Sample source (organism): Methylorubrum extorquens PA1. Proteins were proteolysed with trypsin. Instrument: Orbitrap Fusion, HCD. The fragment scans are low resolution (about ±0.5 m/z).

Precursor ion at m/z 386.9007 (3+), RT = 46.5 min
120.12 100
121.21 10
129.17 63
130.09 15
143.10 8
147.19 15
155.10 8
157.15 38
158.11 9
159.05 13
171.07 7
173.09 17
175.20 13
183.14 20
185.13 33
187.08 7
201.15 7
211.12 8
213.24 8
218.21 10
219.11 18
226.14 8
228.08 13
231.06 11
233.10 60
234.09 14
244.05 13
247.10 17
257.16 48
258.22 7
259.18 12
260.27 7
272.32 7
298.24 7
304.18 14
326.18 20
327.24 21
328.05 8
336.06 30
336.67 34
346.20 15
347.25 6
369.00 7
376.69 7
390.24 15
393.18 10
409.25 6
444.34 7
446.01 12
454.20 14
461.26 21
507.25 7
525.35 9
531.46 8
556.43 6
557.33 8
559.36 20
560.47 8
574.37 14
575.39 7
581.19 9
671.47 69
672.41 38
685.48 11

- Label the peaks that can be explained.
    147.19 y1 +K
  218.21 y2 +A
  346.20 y3 +K
  461.26 y4 +D
  574.37 y5 +L
  671.47 y6 +P
  336.67 y6++
  228.08 b3 +AGV
  201.15 y2-NH3
  444.34 y4-NH3
  129.17 b2 or y1-H2O
  120.12 immonium F
  575.39 y5 iso1
  672.41 y6 iso1

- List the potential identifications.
  AGVFLPLDKAK (high)